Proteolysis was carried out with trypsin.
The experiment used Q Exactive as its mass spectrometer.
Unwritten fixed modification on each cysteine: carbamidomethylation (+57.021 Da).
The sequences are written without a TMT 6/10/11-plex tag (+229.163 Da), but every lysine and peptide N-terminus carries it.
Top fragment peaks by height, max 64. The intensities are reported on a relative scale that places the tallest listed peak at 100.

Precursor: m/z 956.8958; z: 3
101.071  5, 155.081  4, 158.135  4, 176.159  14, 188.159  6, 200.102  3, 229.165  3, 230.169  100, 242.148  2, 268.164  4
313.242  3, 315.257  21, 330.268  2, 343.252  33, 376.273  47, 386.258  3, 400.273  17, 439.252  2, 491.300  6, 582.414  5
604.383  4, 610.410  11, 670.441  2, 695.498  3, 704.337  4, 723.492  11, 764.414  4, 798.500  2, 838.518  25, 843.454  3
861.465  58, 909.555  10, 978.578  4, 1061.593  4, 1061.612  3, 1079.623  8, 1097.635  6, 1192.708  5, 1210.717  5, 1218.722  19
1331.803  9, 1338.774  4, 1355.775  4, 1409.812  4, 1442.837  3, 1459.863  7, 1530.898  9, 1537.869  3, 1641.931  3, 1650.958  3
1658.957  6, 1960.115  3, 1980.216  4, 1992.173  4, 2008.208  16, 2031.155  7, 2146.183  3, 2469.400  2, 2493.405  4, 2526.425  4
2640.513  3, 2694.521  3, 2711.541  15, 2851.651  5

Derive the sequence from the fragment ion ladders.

A neutral mass of 2867.666 Da follows from the precursor at m/z 956.8958 with charge 3+.

y ions read from the C-terminal end; the starting point is water plus a proton (19.018):
y1 376.273: +357.255 = K(+229.16)
y2 491.300: +115.027 = D
y3 604.383: +113.083 = L/I
y4 764.414: +160.031 = C(+57.02)
y5 861.465: +97.051 = P
y6 1218.722: +357.257 = K(+229.16)
y7 1331.803: +113.081 = L/I
y8 1459.863: +128.060 = Q
y9 1530.898: +71.035 = A
y10 1658.957: +128.059 = Q
y? 1960.115: +301.158 = an unread stretch
y? 2031.155: +71.040 = A
y? 2146.183: +115.028 = D
y? 2469.400: +323.217 = an unread stretch
y? 2526.425: +57.025 = G
Difference between MH+ and the last y ion: 342.25 = L/I with the terminal +229.16

From the N-terminus, the b series, with one proton (1.007) as its origin:
b1 343.252: +342.245 = L/I with the terminal +229.16
b2 400.273: +57.021 = G
b4 610.410: +210.137 = possibly L/I + P (order not shown)
b5 723.492: +113.082 = L/I
b6 838.518: +115.026 = D
b7 909.555: +71.037 = A
b9 1097.635: +188.080 = possibly G + M, or S + T (order not shown)
b10 1210.717: +113.082 = L/I
b11 1338.774: +128.057 = Q
b12 1409.812: +71.038 = A
b13 1537.869: +128.057 = Q
b14 1650.958: +113.089 = L/I
b15 2008.208: +357.250 = K(+229.16)
b? 2493.405: +485.197 = an unread stretch
Last b -> MH+ - H2O (whole peptide): 357.26 = K(+229.16)

Sequence with mass gaps: LG{210.137}LDA{188.080}LQAQLKPCLDK. Mass does not tell L from I, so L stands for either.

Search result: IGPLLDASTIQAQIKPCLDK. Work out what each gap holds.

210.137: PL, 210.137 by calculation
188.080: ST, 188.080 by calculation
Calculated mass 2867.676 Da; observed 2867.666 Da.

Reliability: 0.99
Peak labels: y1 +K = 376.273 | y2 +D = 491.300 | y3 +L = 604.383 | y4 +C = 764.414 | y5 +P = 861.465 | y6 +K = 1218.722 | y7 +I = 1331.803 | y8 +Q = 1459.863 | y9 +A = 1530.898 | y10 +Q = 1658.957 | y13 +STI = 1960.115 | y14 +A = 2031.155 | y15 +D = 2146.183 | y18 +PLL = 2469.400 | y19 +G = 2526.425 | b1 +I = 343.252 | b2 +G = 400.273 | b4 +PL = 610.410 | b5 +L = 723.492 | b6 +D = 838.518 | b7 +A = 909.555 | b9 +ST = 1097.635 | b10 +I = 1210.717 | b11 +Q = 1338.774 | b12 +A = 1409.812 | b13 +Q = 1537.869 | b14 +I = 1650.958 | b15 +K = 2008.208 | b19 = 2493.405 | y5-H2O = 843.454 | y8-NH3 = 1442.837 | y10-NH3 = 1641.931 | b8-H2O = 978.578 | b9-H2O = 1079.623 | b10-H2O = 1192.708 | a1 = 315.257 | a4 = 582.414 | a5 = 695.498 | a15 = 1980.216 | internal GP = 155.081 | internal QA = 200.102 | internal IQ = 242.148 | internal GPL = 268.164 | internal PLLD = 439.252 | internal AQIK = 670.441 | Imm-Q = 101.071 | whole tag = 230.169